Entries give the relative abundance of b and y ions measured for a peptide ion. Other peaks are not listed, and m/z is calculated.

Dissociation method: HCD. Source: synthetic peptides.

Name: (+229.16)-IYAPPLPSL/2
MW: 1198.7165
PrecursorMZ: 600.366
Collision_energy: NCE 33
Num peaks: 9
219.134 15 y2
316.187 100 y3
343.254 10 b1
506.318 16 b2
577.355 92 b3
623.376 3 y6
674.407 11 b4
771.460 2 b5
884.544 48 b6

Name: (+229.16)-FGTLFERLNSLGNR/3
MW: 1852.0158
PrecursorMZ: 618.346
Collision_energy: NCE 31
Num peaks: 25
175.119 64 y1
289.162 4 y2
346.183 21 y3
377.239 18 b1
434.260 6 b2
459.267 15 y4
465.267 65 y8^2+
529.789 5 y9^2+
535.308 28 b3
540.806 43 b7^2+
546.299 28 y5
597.348 11 b8^2+
648.392 67 b4
654.369 18 b9^2+
659.865 7 y11^2+
660.342 53 y6
697.885 38 b10^2+
710.389 6 y12^2+
738.900 39 y13^2+
754.427 45 b11^2+
773.426 45 y7
782.938 40 b12^2+
795.460 34 b5
839.959 100 b13^2+
924.503 32 b6

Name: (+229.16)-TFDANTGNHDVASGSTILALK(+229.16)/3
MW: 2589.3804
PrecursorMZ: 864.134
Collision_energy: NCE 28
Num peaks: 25
376.276 33 y1
489.360 29 y2
560.397 40 y3
593.313 10 b3
594.286 15 b9^2+
651.799 100 b10^2+
673.481 50 y4
701.333 81 b11^2+
736.852 49 b12^2+
780.368 20 b13^2+
786.565 13 y5
808.879 9 b14^2+
887.613 12 y6
902.919 10 b16^2+
936.462 7 b7
959.461 23 b17^2+
974.645 12 y7
1016.003 14 b18^2+
1031.666 22 y8
1050.505 9 b8
1051.521 19 b19^2+
1118.698 24 y9
1189.735 27 y10
1288.804 9 y11
1403.831 8 y12

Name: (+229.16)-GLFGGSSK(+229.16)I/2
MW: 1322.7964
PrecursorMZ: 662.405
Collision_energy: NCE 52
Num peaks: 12
287.192 100 b1
400.276 34 b2
489.360 4 y2
547.344 9 b3
576.392 3 y3
604.366 7 b4
661.387 5 b5
663.424 1 y4
748.419 3 b6
777.467 2 y6
835.451 1 b7
924.535 1 y7

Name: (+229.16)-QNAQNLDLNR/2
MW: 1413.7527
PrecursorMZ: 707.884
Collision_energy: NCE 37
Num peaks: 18
175.119 42 y1
289.162 8 y2
358.229 31 b1
402.246 100 y3
472.272 25 b2
517.273 8 y4
543.309 23 b3
630.357 5 y5
671.367 24 b4
744.400 7 y6
785.410 26 b5
872.458 6 y7
898.494 9 b6
943.496 10 y8
1013.521 47 b7
1057.538 20 y9
1126.605 5 b8
1240.648 11 b9

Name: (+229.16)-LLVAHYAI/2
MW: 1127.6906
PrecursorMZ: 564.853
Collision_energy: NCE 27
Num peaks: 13
132.102 1 y1
203.139 2 y2
343.254 2 b1
366.202 5 y3
382.255 100 b5^2+
456.338 2 b2
463.787 74 b6^2+
499.305 80 b7^2+
503.261 4 y4
555.407 7 b3
574.298 1 y5
626.444 33 b4
763.503 21 b5

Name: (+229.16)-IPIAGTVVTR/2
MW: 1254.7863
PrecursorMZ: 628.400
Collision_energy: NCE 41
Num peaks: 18
175.119 18 y1
276.167 3 y2
343.254 44 b1
375.235 3 y3
440.307 2 b2
457.277 1 y9^2+
474.303 3 y4
553.391 4 b3
575.351 1 y5
624.428 4 b4
632.373 5 y6
681.450 4 b5
703.410 14 y7
782.497 10 b6
816.494 6 y8
881.566 4 b7
913.547 100 y9
980.634 1 b8

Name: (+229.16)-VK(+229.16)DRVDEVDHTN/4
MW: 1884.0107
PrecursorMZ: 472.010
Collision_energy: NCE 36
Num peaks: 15
133.061 7 y1
234.108 5 y2
319.880 2 b4^3+
343.752 2 b2^2+
391.245 20 b6^3+
401.265 8 b3^2+
434.259 8 b7^3+
467.282 4 b8^3+
505.624 100 b9^3+
551.310 3 b10^3+
586.364 6 b6^2+
650.885 5 b7^2+
700.419 2 b8^2+
757.933 23 b9^2+
801.523 1 b3

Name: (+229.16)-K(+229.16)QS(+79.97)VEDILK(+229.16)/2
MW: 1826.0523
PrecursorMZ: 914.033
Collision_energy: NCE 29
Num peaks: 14
376.276 90 y1
489.360 30 y2
587.428 48 b1
602.444 100 y3
613.315 5 b6^2+
715.487 21 b2
717.471 29 y4
726.399 7 b8^2+
846.513 19 y5
945.582 33 y6
1110.596 10 b5
1112.580 6 y7
1225.623 30 b6
1451.791 5 b8

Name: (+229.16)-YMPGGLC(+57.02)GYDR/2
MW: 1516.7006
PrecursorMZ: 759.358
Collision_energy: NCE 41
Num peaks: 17
175.119 73 y1
290.146 5 y2
393.234 100 b1
453.209 4 y3
510.231 13 y4
524.274 53 b2
670.261 8 y5
678.348 11 b4
735.370 41 b5
783.345 4 y6
840.367 8 y7
848.454 16 b6
897.388 15 y8
994.441 64 y9
1008.484 5 b7
1065.506 5 b8
1125.482 18 y10